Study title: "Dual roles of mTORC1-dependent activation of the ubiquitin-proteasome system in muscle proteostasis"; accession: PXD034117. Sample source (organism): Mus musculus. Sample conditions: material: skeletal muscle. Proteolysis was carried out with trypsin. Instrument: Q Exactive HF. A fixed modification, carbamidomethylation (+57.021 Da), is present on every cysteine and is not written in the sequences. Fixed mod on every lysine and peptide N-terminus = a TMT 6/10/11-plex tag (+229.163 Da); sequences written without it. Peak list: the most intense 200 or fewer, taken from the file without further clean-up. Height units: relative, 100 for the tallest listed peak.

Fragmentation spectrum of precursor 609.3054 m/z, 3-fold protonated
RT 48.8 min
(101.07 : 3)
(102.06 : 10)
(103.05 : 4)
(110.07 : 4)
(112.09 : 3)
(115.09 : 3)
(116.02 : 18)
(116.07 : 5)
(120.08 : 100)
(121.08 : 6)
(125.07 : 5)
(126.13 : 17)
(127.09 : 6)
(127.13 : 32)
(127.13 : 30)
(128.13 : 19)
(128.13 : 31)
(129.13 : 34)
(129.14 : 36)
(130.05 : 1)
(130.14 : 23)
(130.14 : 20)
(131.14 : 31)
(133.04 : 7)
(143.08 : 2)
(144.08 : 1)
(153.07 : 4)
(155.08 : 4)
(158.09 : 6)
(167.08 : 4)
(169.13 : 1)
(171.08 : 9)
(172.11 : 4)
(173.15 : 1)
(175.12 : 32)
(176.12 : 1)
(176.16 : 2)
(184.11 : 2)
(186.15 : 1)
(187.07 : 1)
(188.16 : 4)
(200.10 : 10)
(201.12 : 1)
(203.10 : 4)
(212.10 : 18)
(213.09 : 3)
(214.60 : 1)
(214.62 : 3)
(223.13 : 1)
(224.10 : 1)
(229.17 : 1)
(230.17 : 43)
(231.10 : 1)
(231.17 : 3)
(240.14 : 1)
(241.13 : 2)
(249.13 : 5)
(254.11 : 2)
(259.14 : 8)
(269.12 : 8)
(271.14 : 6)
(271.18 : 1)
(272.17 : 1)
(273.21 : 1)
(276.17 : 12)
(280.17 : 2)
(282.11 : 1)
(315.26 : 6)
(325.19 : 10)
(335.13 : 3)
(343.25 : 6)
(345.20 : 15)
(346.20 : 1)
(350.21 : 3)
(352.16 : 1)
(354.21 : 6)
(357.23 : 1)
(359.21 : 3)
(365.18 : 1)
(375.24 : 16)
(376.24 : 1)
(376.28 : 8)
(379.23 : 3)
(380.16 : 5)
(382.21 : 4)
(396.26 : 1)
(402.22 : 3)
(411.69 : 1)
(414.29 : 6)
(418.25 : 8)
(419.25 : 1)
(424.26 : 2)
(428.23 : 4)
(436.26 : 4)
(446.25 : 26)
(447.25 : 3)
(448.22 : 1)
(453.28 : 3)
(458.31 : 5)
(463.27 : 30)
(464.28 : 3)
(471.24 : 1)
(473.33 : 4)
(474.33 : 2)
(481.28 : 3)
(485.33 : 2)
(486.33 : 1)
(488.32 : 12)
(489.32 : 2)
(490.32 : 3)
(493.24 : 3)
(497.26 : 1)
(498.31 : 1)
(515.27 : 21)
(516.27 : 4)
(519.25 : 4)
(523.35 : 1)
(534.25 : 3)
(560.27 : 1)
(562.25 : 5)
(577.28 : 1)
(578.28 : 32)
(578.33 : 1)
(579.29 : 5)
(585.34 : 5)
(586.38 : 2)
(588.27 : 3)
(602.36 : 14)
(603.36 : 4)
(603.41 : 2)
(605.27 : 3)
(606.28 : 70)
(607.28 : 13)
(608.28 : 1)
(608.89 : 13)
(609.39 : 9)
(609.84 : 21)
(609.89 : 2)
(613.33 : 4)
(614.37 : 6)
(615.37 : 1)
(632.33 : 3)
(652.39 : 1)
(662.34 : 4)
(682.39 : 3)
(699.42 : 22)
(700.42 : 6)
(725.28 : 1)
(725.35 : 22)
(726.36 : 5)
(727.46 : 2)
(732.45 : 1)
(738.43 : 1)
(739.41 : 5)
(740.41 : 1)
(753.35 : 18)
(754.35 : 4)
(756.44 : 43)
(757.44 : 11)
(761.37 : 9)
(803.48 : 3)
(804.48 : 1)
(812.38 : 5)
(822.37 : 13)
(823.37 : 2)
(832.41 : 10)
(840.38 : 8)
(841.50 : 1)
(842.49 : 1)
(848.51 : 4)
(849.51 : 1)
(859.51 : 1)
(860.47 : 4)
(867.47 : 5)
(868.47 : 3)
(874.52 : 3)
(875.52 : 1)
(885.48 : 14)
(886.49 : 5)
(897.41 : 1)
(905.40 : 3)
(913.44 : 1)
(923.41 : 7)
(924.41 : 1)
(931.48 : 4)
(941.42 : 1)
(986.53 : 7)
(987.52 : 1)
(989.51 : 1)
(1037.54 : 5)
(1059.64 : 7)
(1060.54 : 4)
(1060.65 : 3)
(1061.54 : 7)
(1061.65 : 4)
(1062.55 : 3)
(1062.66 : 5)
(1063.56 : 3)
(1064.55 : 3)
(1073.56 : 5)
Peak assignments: {"102.06": "Imm-E", "112.09": "Imm-R-NH3", "120.08": "Imm-F", "121.08": "Imm-F 13C", "126.13": "tag reporter", "127.09": "internal-GP-CO", "127.13": "tag reporter", "127.13": "tag reporter", "128.13": "tag reporter", "128.13": "tag reporter", "129.13": "tag reporter", "129.14": "tag reporter", "130.14": "tag reporter", "130.14": "tag reporter", "131.14": "tag reporter", "133.04": "Imm-C(cam)", "155.08": "internal-GP", "158.09": "y1-NH3+", "175.12": "y1+", "176.12": "y1+ 13C", "184.11": "internal-PN-CO", "187.07": "internal-EG", "201.12": "internal-VT", "203.10": "internal-TE-CO", "212.10": "internal-PN", "213.09": "internal-TE-H2O", "230.17": "whole tag", "231.10": "internal-TE", "231.17": "whole tag 13C", "259.14": "y2-NH3+", "269.12": "internal-GPN", "276.17": "y2+", "325.19": "internal-PNL", "345.20": "b1+", "346.20": "b1+ 13C", "350.21": "y6++", "357.23": "y3-H2O+", "375.24": "y3+", "376.24": "y3+ 13C", "382.21": "internal-GPNL", "418.25": "a2+", "424.26": "internal-PNLV", "428.23": "b2-H2O+", "446.25": "b2+", "447.25": "b2+ 13C", "488.32": "y4+", "489.32": "y4+ 13C", "578.28": "a3+", "579.29": "a3+ 13C", "585.34": "y5-NH3+", "588.27": "b3-H2O+", "602.36": "y5+", "603.36": "y5+ 13C", "606.28": "b3+", "607.28": "b3+ 13C", "608.28": "b3+ 13C2", "682.39": "y6-NH3+", "699.42": "y6+", "700.42": "y6+ 13C", "725.35": "a4+", "726.36": "a4+ 13C", "738.43": "y7-H2O+", "739.41": "y7-NH3+", "740.41": "y7-NH3+ 13C", "753.35": "b4+", "754.35": "b4+ 13C", "756.44": "y7+", "757.44": "y7+ 13C", "812.38": "a5+", "822.37": "b5-H2O+", "823.37": "b5-H2O+ 13C", "840.38": "b5+", "867.47": "y8-H2O+", "868.47": "y8-H2O+ 13C", "885.48": "y8+", "886.49": "y8+ 13C", "923.41": "b6-H2O+", "924.41": "b6-H2O+ 13C", "941.42": "b6+", "986.53": "y9+", "1073.56": "y10+"}
Interpretation: DTCFSTEGPNLVTR, high, 99%
Molecular formula: C74[13C]4H125N20[15N]O27S | Theoretical neutral mass: 1824.8879 Da | Mass error: +3.5 ppm | Bond coverage: 13 of 13 | From protein: Albumin (Alb, P07724) | Order not shown by the fragments: none
Probably mixed in: ECIEAVIR [z=2] - y4+ 458.31, b2+ 519.25, b3+ 632.33, b4+ 761.37, b5+ 832.41, y7+ 860.47, b6+ 931.48